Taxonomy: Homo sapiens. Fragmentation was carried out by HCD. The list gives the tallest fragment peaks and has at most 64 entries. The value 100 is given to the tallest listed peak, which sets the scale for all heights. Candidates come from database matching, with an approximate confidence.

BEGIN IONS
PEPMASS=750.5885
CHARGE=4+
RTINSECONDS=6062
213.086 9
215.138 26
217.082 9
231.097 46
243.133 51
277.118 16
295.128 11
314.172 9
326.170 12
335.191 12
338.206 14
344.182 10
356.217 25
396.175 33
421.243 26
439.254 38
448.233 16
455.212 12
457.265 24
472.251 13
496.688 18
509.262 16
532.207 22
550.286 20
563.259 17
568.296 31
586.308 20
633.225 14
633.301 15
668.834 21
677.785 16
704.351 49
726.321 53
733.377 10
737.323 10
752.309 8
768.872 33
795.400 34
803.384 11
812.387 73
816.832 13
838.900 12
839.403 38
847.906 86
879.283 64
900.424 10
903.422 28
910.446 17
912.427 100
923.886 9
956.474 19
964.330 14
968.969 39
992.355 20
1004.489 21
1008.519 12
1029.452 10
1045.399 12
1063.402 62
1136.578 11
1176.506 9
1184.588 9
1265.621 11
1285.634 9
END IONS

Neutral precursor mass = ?
Applying (m/z − 1.00728) × 4 yields 2998.325 Da.

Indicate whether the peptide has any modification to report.
Modified: yes (carbamidomethylation on C2).

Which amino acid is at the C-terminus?
K, lysine.

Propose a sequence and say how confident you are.
VC(cam)DEEMDLAIEASEAAEQGRPPEHTSK (high)

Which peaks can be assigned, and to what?
y17^2 912.43
y16^2 847.91
y15^2 812.39
b7 879.28
b9 1063.40
int(IE) 243.13
y13^2 704.35
y18^2 968.97
y7 795.40
y14^2 768.87
y17-H2O^2 903.42
int(IE-CO) 215.14
y12^2 668.83
y19^2 1004.49
y4 472.25
y3 335.19
b9-H2O 1045.40
y16-H2O^2 838.90
y9 1008.52
y15-H2O^2 803.38
y10 1136.58
y11 1265.62
int(AIE) 314.17
int(SE) 217.08